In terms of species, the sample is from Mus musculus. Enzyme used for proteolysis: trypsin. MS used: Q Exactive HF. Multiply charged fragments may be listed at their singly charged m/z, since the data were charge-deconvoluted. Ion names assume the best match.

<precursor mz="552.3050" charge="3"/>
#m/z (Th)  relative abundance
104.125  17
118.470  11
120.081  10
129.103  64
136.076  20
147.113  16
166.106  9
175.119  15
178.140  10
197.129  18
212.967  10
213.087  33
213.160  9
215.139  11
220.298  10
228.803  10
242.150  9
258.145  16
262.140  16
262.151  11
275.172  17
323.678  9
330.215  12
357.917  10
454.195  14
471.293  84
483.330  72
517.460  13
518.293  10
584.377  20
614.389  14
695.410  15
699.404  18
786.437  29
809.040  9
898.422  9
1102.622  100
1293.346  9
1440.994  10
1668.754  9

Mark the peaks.
y4+ (471.293), b5+ (483.330), y1-H2O+ (129.103), y7+ (786.437), y5+ (584.377), y6+ (699.404), y2+ (275.172), y1+ (147.113), y2-NH3+ (258.145), b7+ (695.410), int. LGA (242.150)

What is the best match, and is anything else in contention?
KLGALPDSSSDLPVQK
ID confidence: 0.99
Lower-ranked matches: none in contention

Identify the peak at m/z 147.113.
That peak, m/z 147.113, is y1+: the last residue (K), charge 1+.

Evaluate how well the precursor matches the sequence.
Against the calculated m/z of 552.3052, the error is -0.4 ppm.

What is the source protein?
Ribosomal RNA processing protein 1 homolog B (Rrp1b, Q91YK2), residues 507 to 522.

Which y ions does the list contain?
y1, y2, y4, y5, y6 and y7.